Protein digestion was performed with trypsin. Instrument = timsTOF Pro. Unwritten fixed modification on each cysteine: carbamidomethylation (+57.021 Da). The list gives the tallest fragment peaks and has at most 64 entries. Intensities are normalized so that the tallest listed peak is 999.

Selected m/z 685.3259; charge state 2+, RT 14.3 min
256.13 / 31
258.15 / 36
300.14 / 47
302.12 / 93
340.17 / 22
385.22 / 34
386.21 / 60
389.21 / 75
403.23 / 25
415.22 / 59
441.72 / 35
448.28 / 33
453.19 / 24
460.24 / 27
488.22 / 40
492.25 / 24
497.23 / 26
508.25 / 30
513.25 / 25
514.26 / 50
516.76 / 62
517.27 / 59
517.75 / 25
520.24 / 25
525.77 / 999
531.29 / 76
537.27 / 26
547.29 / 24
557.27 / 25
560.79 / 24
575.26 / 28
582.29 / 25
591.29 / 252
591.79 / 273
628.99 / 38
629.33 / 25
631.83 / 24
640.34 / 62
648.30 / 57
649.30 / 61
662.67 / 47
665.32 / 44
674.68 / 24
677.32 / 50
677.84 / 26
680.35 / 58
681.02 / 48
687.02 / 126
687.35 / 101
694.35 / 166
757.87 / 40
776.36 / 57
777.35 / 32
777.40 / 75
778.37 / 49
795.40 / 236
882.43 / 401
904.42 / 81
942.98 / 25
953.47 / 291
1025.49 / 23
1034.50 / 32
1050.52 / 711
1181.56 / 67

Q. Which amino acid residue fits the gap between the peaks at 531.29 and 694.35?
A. A difference of 163.06 is observed; it matches tyrosine (Y), residue mass 163.06.

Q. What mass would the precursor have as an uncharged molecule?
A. The calculation (m/z − 1.00728) × 2 returns 1368.637 Da.

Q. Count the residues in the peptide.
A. Peptide length = 12 residues.

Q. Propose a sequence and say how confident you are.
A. STMPASTYQQQK
How sure: probable, 90%
Other candidates: none

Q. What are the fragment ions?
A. 403.23 y(3), 531.29 y(4), 694.35 y(5), 795.40 y(6), 882.43 y(7), 441.72 y(7)++, 953.47 y(8), 1050.52 y(9), 525.77 y(9)++, 1181.56 y(10), 591.29 y(10)++, 488.22 b(5), 258.15 y(2)-NH3, 385.22 y(3)-H2O, 386.21 y(3)-NH3, 514.26 y(4)-NH3, 777.40 y(6)-H2O, 516.76 y(9)-H2O++, 302.12 b(3)-H2O, 256.13 int(PAS), 520.24 int(PASTY), 648.30 int(PASTYQ), 591.79 y(10)++ isotope

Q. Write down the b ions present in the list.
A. b5.

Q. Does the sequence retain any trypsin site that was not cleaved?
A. Missed cleavages: none.

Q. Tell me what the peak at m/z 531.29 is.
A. Ion: y(4). m/z: 531.29. Corresponds to the last 4 residues (QQQK), charge 1+.